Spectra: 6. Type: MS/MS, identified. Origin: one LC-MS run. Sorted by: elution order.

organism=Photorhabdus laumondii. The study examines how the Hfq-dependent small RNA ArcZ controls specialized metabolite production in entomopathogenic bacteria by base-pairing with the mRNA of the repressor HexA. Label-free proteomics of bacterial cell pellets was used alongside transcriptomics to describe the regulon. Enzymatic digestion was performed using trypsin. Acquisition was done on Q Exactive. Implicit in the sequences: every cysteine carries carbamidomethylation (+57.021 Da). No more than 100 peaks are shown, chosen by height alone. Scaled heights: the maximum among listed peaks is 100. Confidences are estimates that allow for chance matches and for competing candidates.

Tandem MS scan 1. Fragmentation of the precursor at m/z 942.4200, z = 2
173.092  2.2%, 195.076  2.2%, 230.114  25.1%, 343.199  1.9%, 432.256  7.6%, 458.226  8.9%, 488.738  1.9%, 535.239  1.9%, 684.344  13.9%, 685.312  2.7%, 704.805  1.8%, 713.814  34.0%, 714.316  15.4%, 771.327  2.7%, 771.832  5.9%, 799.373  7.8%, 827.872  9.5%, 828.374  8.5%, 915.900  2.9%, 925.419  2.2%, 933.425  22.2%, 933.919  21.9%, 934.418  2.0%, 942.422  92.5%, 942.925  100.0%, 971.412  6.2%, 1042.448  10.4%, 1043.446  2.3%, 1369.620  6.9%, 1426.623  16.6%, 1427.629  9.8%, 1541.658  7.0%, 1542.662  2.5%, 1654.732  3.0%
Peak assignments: y3 +REK = 432.26 | y5 +HD = 684.34 | y6 +D = 799.37 | y8 +GD = 971.41 | y9 +A = 1042.45 | y12++ +PTE = 685.31 | y13 +G = 1426.62 | y13++ = 713.81 | y14 +D = 1541.66 | y14++ = 771.33 | y15 +L = 1654.73 | y15++ = 827.87 | b2 +TQ = 230.11 | b3 +L = 343.20 | b4 +D = 458.23 | y13-H2O++ = 704.81 | precursor-H2O++ = 933.43 | precursor++ = 942.42 | y13++ isotope = 714.32 | y15++ isotope = 828.37 | precursor-H2O++ isotope = 933.92 | precursor-H2O++ 2nd isotope = 934.42 | precursor++ isotope = 942.93 | y9 isotope = 1043.45 | y13 isotope = 1427.63 | y14 isotope = 1542.66
Ranking:
* TQLDGPTEAGDDHDREK | 0.99
Theoretical neutral mass: 1882.8293 Da
Matched intensity: 94%
Measured neutral mass: 1882.825 Da

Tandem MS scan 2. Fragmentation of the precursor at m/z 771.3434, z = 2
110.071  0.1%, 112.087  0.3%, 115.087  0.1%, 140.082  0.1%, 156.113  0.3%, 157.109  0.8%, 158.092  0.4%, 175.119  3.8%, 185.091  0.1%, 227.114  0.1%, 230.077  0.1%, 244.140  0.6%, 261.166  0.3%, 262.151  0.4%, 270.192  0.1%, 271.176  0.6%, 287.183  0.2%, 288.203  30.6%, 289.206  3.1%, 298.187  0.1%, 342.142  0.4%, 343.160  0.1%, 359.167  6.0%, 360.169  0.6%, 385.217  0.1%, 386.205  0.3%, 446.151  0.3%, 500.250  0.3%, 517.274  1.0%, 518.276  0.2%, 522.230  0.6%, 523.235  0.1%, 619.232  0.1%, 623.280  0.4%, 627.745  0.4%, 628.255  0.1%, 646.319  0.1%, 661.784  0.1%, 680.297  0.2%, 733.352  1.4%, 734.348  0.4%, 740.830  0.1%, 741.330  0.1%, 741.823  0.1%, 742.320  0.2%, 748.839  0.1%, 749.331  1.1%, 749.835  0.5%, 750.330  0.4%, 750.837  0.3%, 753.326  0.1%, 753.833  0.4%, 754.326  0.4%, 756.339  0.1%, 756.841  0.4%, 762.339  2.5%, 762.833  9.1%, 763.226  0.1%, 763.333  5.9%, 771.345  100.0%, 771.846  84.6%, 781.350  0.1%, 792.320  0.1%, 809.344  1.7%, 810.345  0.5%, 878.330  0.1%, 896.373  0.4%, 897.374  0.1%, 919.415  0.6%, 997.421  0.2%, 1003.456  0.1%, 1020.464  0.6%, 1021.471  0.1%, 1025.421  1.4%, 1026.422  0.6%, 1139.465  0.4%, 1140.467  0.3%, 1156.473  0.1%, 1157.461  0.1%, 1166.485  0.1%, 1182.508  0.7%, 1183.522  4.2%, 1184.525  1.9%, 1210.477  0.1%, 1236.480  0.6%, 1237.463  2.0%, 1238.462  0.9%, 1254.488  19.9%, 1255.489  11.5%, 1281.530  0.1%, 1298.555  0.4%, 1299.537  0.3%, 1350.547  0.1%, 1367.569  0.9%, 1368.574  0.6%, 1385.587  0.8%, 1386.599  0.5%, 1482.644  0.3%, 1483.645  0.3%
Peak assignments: y1 +R = 175.12 | y2 +I = 288.20 | y4 +ND = 517.27 | y5 +E = 646.32 | y6 +S = 733.35 | y8 +GE = 919.42 | y9 +T = 1020.46 | y10 +Y = 1183.52 | y11 +D = 1298.56 | y12 +S = 1385.59 | b2 +RS = 244.14 | b3 +D = 359.17 | b4 +Y = 522.23 | b5 +T = 623.28 | b6 +G = 680.30 | b7 +E = 809.34 | b8 +S = 896.37 | b9 +E = 1025.42 | b10 +N = 1139.47 | b11 +D = 1254.49 | b11++ = 627.75 | b12 +I = 1367.57 | y1-H2O = 157.11 | y1-NH3 = 158.09 | y2-H2O = 270.19 | y2-NH3 = 271.18 | y3-H2O = 385.22 | y3-NH3 = 386.21 | y4-NH3 = 500.25 | y10-NH3 = 1166.49 | y11-NH3 = 1281.53 | b2-NH3 = 227.11 | b3-NH3 = 342.14 | b7-NH3 = 792.32 | b11-H2O = 1236.48 | b11-NH3 = 1237.46 | b11-NH3++ = 619.23 | b12-NH3 = 1350.55 | a7 = 781.35 | a9 = 997.42 | precursor-H2O++ = 762.34 | precursor-NH3++ = 762.83 | precursor++ = 771.35 | int ND = 230.08 | int NDI = 343.16 | int SEND = 446.15 | immonium R-NH3 = 112.09 | y2 isotope = 289.21 | b3 isotope = 360.17 | y4 isotope = 518.28 | b4 isotope = 523.24 | b11++ isotope = 628.26 | y6 isotope = 734.35 | precursor-NH3++ isotope = 763.33 | precursor++ isotope = 771.85 | b7 isotope = 810.35 | b8 isotope = 897.37 | y9 isotope = 1021.47 | b9 isotope = 1026.42 | b10 isotope = 1140.47 | y10 isotope = 1184.53 | b11-NH3 isotope = 1238.46 | b11 isotope = 1255.49 | y11 isotope = 1299.54 | b12 isotope = 1368.57 | y12 isotope = 1386.60
Ranking:
* RSDYTGESENDIR | 0.99
Theoretical neutral mass: 1540.6754 Da
Matched intensity: 97%
Measured neutral mass: 1540.672 Da

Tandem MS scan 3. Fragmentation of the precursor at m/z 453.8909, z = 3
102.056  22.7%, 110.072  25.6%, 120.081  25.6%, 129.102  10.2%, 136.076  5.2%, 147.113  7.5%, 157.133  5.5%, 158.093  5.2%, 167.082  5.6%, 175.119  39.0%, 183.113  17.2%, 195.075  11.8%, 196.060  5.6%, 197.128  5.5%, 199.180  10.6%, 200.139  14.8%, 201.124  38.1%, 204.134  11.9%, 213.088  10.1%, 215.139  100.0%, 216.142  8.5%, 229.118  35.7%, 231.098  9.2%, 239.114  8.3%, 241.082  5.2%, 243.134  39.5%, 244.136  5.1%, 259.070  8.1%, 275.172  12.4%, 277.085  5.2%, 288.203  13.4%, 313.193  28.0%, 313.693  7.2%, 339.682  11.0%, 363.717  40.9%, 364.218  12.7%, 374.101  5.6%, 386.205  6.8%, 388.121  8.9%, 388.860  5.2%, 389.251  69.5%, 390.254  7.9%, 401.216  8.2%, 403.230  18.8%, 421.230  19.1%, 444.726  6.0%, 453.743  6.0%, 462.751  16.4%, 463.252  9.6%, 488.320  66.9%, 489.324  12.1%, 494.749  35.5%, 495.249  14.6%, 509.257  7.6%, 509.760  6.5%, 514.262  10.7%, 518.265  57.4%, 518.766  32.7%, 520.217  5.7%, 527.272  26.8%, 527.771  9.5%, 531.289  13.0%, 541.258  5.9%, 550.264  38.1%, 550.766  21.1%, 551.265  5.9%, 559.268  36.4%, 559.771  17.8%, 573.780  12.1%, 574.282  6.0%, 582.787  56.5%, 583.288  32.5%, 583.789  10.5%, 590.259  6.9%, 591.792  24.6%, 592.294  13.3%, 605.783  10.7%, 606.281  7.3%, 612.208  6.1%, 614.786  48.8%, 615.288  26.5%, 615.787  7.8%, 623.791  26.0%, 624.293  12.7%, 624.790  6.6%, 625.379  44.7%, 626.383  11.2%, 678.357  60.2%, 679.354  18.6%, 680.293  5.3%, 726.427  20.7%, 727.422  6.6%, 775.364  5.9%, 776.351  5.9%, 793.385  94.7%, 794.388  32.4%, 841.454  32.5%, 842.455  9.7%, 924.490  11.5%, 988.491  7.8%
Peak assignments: y1 +R = 175.12 | y2 +L = 288.20 | y3 +T = 389.25 | y4 +V = 488.32 | y5 +H = 625.38 | y5++ = 313.19 | y6 +T = 726.43 | y6++ = 363.72 | y7 +D = 841.45 | y7++ = 421.23 | y8 +M[Oxidation] = 988.49 | y8++ = 494.75 | y9++ +E = 559.27 | y10++ +E = 623.79 | b2 +LE = 243.13 | y1-NH3 = 158.09 | y8-CH4SO = 924.49 | y8-CH4SO++ = 462.75 | y9-CH4SO++ = 527.27 | y9-H2O++ = 550.26 | y10-CH4SO++ = 591.79 | y10-H2O++ = 614.79 | a2 = 215.14 | int VT-H2O = 183.11 | int VT = 201.12 | int TH = 239.11 | int EM[Oxidation]-H2O = 259.07 | int EM[Oxidation] = 277.09 | immonium E = 102.06 | immonium H = 110.07 | a2 isotope = 216.14 | b2 isotope = 244.14 | y5++ isotope = 313.69 | y6++ isotope = 364.22 | y3 isotope = 390.25 | y8-CH4SO++ isotope = 463.25 | y4 isotope = 489.32 | y8++ isotope = 495.25 | y9-CH4SO++ isotope = 527.77 | y9-H2O++ isotope = 550.77 | y9-H2O++ 2nd isotope = 551.27 | y9++ isotope = 559.77 | y10-CH4SO++ isotope = 592.29 | y10-H2O++ isotope = 615.29 | y10-H2O++ 2nd isotope = 615.79 | y10++ isotope = 624.29 | y10++ 2nd isotope = 624.79 | y5 isotope = 626.38 | y6 isotope = 727.42 | y7 isotope = 842.46
Ranking:
* LEEM[Oxidation]DTHVTLR | 0.99
Theoretical neutral mass: 1358.6500 Da
Matched intensity: 59%
Measured neutral mass: 1358.651 Da

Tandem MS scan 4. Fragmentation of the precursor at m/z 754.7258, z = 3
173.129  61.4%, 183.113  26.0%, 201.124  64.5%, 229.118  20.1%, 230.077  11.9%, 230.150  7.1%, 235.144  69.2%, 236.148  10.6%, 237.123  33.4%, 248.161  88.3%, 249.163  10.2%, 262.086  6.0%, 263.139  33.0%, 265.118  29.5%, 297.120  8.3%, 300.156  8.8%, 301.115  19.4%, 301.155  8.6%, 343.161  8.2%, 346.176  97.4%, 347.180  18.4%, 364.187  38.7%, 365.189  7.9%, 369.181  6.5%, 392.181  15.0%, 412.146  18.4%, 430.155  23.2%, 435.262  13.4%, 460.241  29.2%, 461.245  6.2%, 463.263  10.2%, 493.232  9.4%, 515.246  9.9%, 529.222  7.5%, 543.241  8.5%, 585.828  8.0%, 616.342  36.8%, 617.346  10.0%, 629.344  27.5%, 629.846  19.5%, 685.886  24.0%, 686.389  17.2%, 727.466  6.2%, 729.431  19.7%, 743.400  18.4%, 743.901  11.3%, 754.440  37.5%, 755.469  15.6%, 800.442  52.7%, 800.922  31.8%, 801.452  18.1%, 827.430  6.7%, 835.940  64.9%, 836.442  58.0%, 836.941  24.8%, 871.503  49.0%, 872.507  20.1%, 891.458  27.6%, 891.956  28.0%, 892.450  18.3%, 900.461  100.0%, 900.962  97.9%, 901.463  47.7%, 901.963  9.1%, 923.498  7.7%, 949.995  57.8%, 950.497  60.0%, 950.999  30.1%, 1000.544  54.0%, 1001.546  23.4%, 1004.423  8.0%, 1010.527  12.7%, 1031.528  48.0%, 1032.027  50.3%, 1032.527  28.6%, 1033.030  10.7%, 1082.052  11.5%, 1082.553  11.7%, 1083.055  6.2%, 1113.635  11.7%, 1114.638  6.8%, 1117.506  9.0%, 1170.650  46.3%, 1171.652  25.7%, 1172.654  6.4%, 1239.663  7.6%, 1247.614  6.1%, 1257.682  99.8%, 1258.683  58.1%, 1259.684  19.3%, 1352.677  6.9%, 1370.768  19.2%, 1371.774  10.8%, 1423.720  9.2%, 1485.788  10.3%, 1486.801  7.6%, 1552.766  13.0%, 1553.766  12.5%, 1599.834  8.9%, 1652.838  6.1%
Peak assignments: y2 +TK = 248.16 | y4 +PD = 460.24 | y5 +R = 616.34 | y6 +I = 729.43 | y8 +AA = 871.50 | y9 +E = 1000.54 | y10 +L = 1113.64 | y11 +G = 1170.65 | y11++ = 585.83 | y12 +S = 1257.68 | y12++ = 629.34 | y13 +I = 1370.77 | y13++ = 685.89 | y14 +D = 1485.79 | y14++ = 743.40 | y15 +N = 1599.83 | y16++ +A = 835.94 | y17++ +E = 900.46 | y18++ +V = 950.00 | y19++ +Y = 1031.53 | y20++ +T = 1082.05 | b2 +VT = 201.12 | b3 +Y = 364.19 | y2-H2O = 230.15 | y12-H2O = 1239.66 | y16-NH3++ = 827.43 | y17-H2O++ = 891.46 | b2-H2O = 183.11 | b3-H2O = 346.18 | a2 = 173.13 | int VE = 229.12 | int ND = 230.08 | int YV-CO = 235.14 | int TY-CO = 237.12 | int YV = 263.14 | int TY = 265.12 | int VEA = 300.16 | int AND = 301.12 | int NDI = 343.16 | int YVE = 392.18 | int EAND = 430.16 | int TYVE = 493.23 | int YV-CO isotope = 236.15 | y2 isotope = 249.16 | b3-H2O isotope = 347.18 | b3 isotope = 365.19 | y4 isotope = 461.25 | y5 isotope = 617.35 | y12++ isotope = 629.85 | y13++ isotope = 686.39 | y14++ isotope = 743.90 | y16++ isotope = 836.44 | y16++ 2nd isotope = 836.94 | y8 isotope = 872.51 | y17-H2O++ isotope = 891.96 | y17-H2O++ 2nd isotope = 892.45 | y17++ isotope = 900.96 | y17++ 2nd isotope = 901.46 | y17++ 3rd isotope = 901.96 | y18++ isotope = 950.50 | y18++ 2nd isotope = 951.00 | y9 isotope = 1001.55 | y19++ isotope = 1032.03 | y19++ 2nd isotope = 1032.53 | y19++ 3rd isotope = 1033.03 | y20++ isotope = 1082.55 | y20++ 2nd isotope = 1083.06 | y10 isotope = 1114.64 | y11 isotope = 1171.65 | y11 2nd isotope = 1172.65 | y12 isotope = 1258.68 | y12 2nd isotope = 1259.68 | y13 isotope = 1371.77 | y14 isotope = 1486.80
Ranking:
* VTYVEANDISGLEAAIRPDTK | 0.99
Theoretical neutral mass: 2261.1539 Da
Matched intensity: 86%
Measured neutral mass: 2261.156 Da

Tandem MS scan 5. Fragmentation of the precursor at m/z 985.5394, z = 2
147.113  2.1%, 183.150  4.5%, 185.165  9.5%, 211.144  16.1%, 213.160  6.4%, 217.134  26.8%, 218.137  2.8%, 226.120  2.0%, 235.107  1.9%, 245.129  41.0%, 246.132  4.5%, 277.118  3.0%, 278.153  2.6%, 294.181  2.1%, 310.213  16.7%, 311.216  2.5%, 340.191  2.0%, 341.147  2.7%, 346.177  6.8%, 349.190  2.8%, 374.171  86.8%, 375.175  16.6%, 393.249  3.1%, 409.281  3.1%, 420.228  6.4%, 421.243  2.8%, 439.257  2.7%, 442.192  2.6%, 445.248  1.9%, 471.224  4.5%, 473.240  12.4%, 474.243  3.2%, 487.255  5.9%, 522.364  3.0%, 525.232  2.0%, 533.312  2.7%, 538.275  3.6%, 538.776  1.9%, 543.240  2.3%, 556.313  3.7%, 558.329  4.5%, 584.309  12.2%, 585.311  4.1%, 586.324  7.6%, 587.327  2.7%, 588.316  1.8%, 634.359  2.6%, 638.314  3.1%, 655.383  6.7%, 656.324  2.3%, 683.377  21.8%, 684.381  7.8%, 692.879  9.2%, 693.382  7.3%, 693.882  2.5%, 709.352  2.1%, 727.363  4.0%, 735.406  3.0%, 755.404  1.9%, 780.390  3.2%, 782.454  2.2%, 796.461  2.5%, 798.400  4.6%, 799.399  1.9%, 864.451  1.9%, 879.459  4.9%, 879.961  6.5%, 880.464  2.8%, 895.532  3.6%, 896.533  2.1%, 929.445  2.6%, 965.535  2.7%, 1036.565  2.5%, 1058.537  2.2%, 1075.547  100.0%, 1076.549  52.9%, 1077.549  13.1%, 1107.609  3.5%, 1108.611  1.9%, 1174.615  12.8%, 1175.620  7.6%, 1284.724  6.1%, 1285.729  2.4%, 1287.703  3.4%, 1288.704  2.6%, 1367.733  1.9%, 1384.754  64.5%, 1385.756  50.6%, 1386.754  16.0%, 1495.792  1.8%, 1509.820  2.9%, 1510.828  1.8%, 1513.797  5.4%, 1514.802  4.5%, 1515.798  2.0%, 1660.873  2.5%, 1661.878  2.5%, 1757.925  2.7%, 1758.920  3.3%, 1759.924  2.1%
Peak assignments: y1 +K = 147.11 | y2 +M = 278.15 | y3 +A = 349.19 | y4 +A = 420.23 | y5 +I = 533.31 | y6 +T = 634.36 | y7 +T = 735.41 | y8 +E = 864.45 | y10 +PN = 1075.55 | y10++ = 538.28 | y11 +V = 1174.62 | y12 +L = 1287.70 | y13 +P = 1384.75 | y13++ = 692.88 | y14 +E = 1513.80 | y15 +F = 1660.87 | y16 +P = 1757.93 | y16++ = 879.46 | b2 +VL = 213.16 | b3 +P = 310.21 | b5 +FE = 586.32 | b6 +P = 683.38 | b7 +L = 796.46 | b8 +V = 895.53 | y13-NH3 = 1367.73 | y14-H2O = 1495.79 | a2 = 185.17 | a5 = 558.33 | a6 = 655.38 | int LP-CO = 183.15 | int LP = 211.14 | int PF-CO = 217.13 | int PF = 245.13 | int FE = 277.12 | int EPL = 340.19 | int PNE = 341.15 | int PFE = 374.17 | int EPLV = 439.26 | int PNET = 442.19 | int PFEP = 471.22 | int LPFE = 487.26 | int PNETT = 543.24 | int PFEPL = 584.31 | int PNETTI = 656.32 | int PF-CO isotope = 218.14 | int PF isotope = 246.13 | b3 isotope = 311.22 | int PFE isotope = 375.18 | y10++ isotope = 538.78 | int PFEPL isotope = 585.31 | b5 isotope = 587.33 | b6 isotope = 684.38 | y13++ isotope = 693.38 | y13++ 2nd isotope = 693.88 | y16++ isotope = 879.96 | y16++ 2nd isotope = 880.46 | b8 isotope = 896.53 | y10 isotope = 1076.55 | y10 2nd isotope = 1077.55 | y11 isotope = 1175.62 | y12 isotope = 1288.70 | y13 isotope = 1385.76 | y13 2nd isotope = 1386.75 | y14 isotope = 1514.80 | y14 2nd isotope = 1515.80 | y15 isotope = 1661.88 | y16 isotope = 1758.92 | y16 2nd isotope = 1759.92
Ranking:
* VLPFEPLVPNETTIAAMK | 0.99
Theoretical neutral mass: 1969.0594 Da
Matched intensity: 88%
Measured neutral mass: 1969.064 Da

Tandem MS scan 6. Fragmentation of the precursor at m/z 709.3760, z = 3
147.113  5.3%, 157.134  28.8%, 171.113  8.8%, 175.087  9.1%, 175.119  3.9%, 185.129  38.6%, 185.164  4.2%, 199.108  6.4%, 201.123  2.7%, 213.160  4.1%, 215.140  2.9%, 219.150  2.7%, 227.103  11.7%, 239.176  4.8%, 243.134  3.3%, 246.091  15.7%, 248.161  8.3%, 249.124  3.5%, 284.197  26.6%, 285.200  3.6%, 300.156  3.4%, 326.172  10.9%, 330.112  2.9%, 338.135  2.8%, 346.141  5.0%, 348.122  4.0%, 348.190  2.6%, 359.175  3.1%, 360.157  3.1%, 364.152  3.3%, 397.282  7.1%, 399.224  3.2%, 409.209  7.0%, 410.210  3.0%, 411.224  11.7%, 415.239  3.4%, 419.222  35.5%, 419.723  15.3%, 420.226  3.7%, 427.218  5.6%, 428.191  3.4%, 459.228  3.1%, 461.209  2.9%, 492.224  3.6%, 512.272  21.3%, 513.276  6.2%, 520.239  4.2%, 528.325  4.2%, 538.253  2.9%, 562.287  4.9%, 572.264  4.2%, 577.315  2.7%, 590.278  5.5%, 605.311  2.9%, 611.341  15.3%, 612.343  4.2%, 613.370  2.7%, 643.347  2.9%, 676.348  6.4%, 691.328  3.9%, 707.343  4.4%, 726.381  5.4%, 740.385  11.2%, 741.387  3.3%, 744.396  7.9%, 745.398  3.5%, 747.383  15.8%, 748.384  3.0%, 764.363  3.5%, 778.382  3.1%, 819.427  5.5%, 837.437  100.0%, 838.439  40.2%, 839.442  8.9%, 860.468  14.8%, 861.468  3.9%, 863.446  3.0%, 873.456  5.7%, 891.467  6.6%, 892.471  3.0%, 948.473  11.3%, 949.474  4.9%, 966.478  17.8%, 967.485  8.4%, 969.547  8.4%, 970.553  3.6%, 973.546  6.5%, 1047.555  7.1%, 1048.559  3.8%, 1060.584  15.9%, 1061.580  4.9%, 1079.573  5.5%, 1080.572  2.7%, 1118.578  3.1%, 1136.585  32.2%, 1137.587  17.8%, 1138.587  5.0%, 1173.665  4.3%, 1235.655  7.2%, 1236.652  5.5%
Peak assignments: y1 +K = 147.11 | y2 +T = 248.16 | y3 +Y = 411.22 | y4 +T = 512.27 | y5 +V = 611.34 | y6 +E = 740.39 | y7 +P = 837.44 | y7++ = 419.22 | y8 +E = 966.48 | y9 +L = 1079.57 | y10 +G = 1136.59 | y11 +V = 1235.66 | b2 +AL = 185.13 | b3 +V = 284.20 | b4 +L = 397.28 | b5 +M = 528.33 | b6 +D = 643.35 | b7 +T = 744.40 | b8 +F = 891.47 | b10 +VG = 1047.56 | y7-H2O = 819.43 | y8-H2O = 948.47 | y10-H2O = 1118.58 | b7-H2O = 726.38 | b8-H2O = 873.46 | a2 = 157.13 | int GL = 171.11 | int LV-CO = 185.16 | int EP-CO = 199.11 | int VT = 201.12 | int LV = 213.16 | int LE-CO = 215.14 | int EP = 227.10 | int LE = 243.13 | int TF = 249.12 | int GLE = 300.16 | int PEV = 326.17 | int MDT-H2O = 330.11 | int DTF-H2O = 346.14 | int MDT = 348.12 | int TFV = 348.19 | int LMD = 360.16 | int DTF = 364.15 | int VGLE = 399.22 | int PEVT = 427.22 | int VLMD = 459.23 | int LMDT = 461.21 | int PEVTY = 590.28 | int PEVTYT = 691.33 | b3 isotope = 285.20 | y7++ isotope = 419.72 | y7++ 2nd isotope = 420.23 | y4 isotope = 513.28 | y5 isotope = 612.34 | y6 isotope = 741.39 | b7 isotope = 745.40 | y7 isotope = 838.44 | y7 2nd isotope = 839.44 | b8 isotope = 892.47 | y8-H2O isotope = 949.47 | y8 isotope = 967.49 | b10 isotope = 1048.56 | y9 isotope = 1080.57 | y10 isotope = 1137.59 | y10 2nd isotope = 1138.59 | y11 isotope = 1236.65
Ranking:
* ALVLMDTFVGLEPEVTYTK | 0.99
Theoretical neutral mass: 2125.1017 Da
Matched intensity: 78%
Measured neutral mass: 2125.106 Da
Probably co-isolated: MNISLIAALAMDR, 2+, precursor 709.88. Ions: y1 = 175.12 | b2 = 246.09 | b3 = 359.18 | y4 = 492.22 | y5 = 605.31 | y6 = 676.35 | y7 = 747.38 | y8 = 860.47 | y9 = 973.55 | y10 = 1060.58 | y11 = 1173.67